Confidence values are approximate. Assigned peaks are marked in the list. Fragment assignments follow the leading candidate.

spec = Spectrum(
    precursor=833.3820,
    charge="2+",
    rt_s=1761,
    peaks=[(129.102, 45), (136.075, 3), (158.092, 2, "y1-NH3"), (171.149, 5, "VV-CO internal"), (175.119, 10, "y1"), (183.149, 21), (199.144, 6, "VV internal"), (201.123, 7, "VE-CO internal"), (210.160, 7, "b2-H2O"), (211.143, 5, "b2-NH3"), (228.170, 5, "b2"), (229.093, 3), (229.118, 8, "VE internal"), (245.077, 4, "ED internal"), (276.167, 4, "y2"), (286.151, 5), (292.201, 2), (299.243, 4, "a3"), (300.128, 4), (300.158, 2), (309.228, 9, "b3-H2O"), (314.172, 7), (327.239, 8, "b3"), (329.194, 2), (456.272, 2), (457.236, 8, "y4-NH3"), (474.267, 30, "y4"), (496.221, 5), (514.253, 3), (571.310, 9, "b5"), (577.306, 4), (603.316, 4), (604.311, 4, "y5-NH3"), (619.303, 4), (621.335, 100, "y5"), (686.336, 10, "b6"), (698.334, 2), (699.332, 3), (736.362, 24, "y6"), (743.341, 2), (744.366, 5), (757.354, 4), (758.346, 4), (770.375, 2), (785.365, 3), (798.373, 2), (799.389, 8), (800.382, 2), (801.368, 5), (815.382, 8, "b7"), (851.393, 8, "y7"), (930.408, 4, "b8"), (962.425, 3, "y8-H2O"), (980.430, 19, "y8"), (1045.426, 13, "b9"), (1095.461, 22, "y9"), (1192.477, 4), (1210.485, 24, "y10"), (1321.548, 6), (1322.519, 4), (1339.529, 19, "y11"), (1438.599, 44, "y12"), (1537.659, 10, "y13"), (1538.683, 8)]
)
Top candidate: KVVEDDEDDFPTTR 99%
PTMs: none
Molecular formula: C70H108N18O29
Calculated monoisotopic mass: 1664.7530 Da
Bond coverage: 12 of 13
Protein: Ceramide transfer protein (CERT1, Q9Y5P4)
Protein's organism: Homo sapiens
Observed mass: 1664.749 Da
Order not fixed by the main ion series: P11-T12

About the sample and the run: organism=Homo sapiens. Fragmentation was carried out by HCD.